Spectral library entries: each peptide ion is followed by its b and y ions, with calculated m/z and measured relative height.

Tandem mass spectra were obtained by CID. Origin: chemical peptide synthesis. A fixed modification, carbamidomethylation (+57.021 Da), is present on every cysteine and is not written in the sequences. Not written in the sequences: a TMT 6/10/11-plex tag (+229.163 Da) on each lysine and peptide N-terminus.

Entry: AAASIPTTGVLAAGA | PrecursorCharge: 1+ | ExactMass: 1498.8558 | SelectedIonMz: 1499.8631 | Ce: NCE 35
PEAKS
443.282[110] [b3]
530.314[450] [b4]
643.398[999] [b5]
659.372[10] [y8]
740.450[30] [b6]
841.498[110] [b7]
857.473[280] [y10]
942.546[170] [b8]
970.557[30] [y11]
999.567[220] [b9]
1098.636[599] [b10]
1199.663[10] [y14]
1211.720[639] [b11]
1282.757[779] [b12]
1353.794[799] [b13]
1410.815[290] [b14]
$$$$

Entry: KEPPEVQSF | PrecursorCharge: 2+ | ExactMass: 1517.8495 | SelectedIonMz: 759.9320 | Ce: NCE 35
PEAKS
253.118[10] [y2]
381.177[20] [y3]
455.792[20] [b4^2+]
520.313[739] [b5^2+]
569.847[290] [b6^2+]
587.428[210] [b1]
633.877[839] [b7^2+]
677.393[799] [b8^2+]
706.341[30] [y6]
716.471[999] [b2]
803.393[729] [y7]
813.523[40] [b3]
932.436[20] [y8]
1039.619[140] [b5]
1138.687[220] [b6]
1266.746[30] [b7]
$$$$

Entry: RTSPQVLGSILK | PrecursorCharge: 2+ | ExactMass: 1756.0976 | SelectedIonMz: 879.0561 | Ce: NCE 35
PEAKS
376.276[999] [y1]
386.271[130] [b1]
430.294[120] [y6^2+]
487.319[50] [b2]
489.360[300] [y2]
506.311[10] [b7^2+]
534.822[10] [b8^2+]
543.858[30] [y8^2+]
574.351[50] [b3]
578.338[110] [b9^2+]
592.384[30] [y9^2+]
602.444[130] [y3]
634.880[50] [b10^2+]
635.900[20] [y10^2+]
671.404[40] [b4]
686.424[30] [y11^2+]
689.476[150] [y4]
691.422[200] [b11^2+]
746.497[549] [y5]
799.462[260] [b5]
859.581[360] [y6]
898.531[130] [b6]
958.650[110] [y7]
1011.615[250] [b7]
1068.636[90] [b8]
1086.708[40] [y8]
1155.668[110] [b9]
1183.761[280] [y9]
1268.752[160] [b10]
1270.793[180] [y10]
1371.841[190] [y11]
1381.836[619] [b11]
$$$$

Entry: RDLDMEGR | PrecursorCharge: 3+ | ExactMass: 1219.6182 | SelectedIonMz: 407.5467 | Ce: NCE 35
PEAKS
175.119[80] [y1]
193.639[20] [b1^2+]
232.140[310] [y2]
251.153[200] [b2^2+]
304.129[40] [y5^2+]
307.695[10] [b3^2+]
361.183[140] [y3]
365.208[999] [b4^2+]
386.271[80] [b1]
418.184[10] [y7^2+]
430.729[60] [b5^2+]
492.223[539] [y4]
495.250[460] [b6^2+]
501.298[30] [b2]
523.761[170] [b7^2+]
607.250[50] [y5]
614.382[20] [b3]
720.334[50] [y6]
$$$$

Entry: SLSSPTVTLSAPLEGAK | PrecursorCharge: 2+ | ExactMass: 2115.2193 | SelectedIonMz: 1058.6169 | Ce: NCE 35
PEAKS
317.202[40] [b1]
376.276[90] [y1]
430.286[110] [b2]
447.313[40] [y2]
504.334[270] [y3]
517.318[180] [b3]
604.350[330] [b4]
633.377[100] [y4]
746.461[20] [y5]
802.451[170] [b6]
843.514[999] [y6]
900.519[20] [y16^2+]
901.519[310] [b7]
914.551[290] [y7]
1001.583[480] [y8]
1002.567[350] [b8]
1114.667[220] [y9]
1115.651[260] [b9]
1202.683[210] [b10]
1215.715[480] [y10]
1273.720[220] [b11]
1314.783[80] [y11]
1415.831[40] [y12]
1483.857[40] [b13]
1512.883[420] [y13]
1599.916[90] [y14]
1612.900[100] [b14]
1669.921[20] [b15]
1686.948[80] [y15]
1740.958[50] [b16]
1800.032[20] [y16]
$$$$